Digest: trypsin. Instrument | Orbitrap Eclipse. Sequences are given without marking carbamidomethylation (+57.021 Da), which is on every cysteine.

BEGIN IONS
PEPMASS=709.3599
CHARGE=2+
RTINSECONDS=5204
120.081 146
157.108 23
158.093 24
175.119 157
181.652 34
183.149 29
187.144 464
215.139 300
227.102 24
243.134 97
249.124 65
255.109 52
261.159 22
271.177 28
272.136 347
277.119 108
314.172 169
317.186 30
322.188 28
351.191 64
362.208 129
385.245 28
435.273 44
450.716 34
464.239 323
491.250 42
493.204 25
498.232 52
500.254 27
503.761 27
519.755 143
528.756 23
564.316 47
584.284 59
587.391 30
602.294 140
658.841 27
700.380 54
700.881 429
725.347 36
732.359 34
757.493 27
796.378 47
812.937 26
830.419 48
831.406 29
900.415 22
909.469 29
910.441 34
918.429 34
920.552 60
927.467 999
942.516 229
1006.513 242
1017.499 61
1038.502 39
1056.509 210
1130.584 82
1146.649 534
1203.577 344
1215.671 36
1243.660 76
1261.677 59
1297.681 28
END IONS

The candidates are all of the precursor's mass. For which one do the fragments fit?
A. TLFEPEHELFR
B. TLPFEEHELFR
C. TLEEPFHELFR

TLFEPEHELFR, labeled A. The number of matched b and y ions is 16 for A, 10 for B and 9 for C.

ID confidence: 99%
Matched peaks:
mz,ion
120.081,Imm-F
157.108,y1-H2O
158.093,y1-NH3
175.119,y1
187.144,a2
215.139,b2
227.102,EP internal
249.124,FE-CO internal
261.159,LF internal
277.119,FE internal
322.188,y2
351.191,y5++
362.208,b3
435.273,y3
464.239,y7++
491.250,b4
493.204,EPEH internal
519.755,y8-H2O++
528.756,y8++
564.316,y4
602.294,y9++
658.841,y10++
830.419,y6
910.441,y7-NH3
927.467,y7
1038.502,y8-H2O
1056.509,y8
1203.577,y9
Apparently also in the isolation window: IEAVPIAGFAQM(+15.99)R, 2+, precursor 709.88. Ions: b2 243.134, b3 314.172, y7 796.378, y8 909.469, y9 1006.513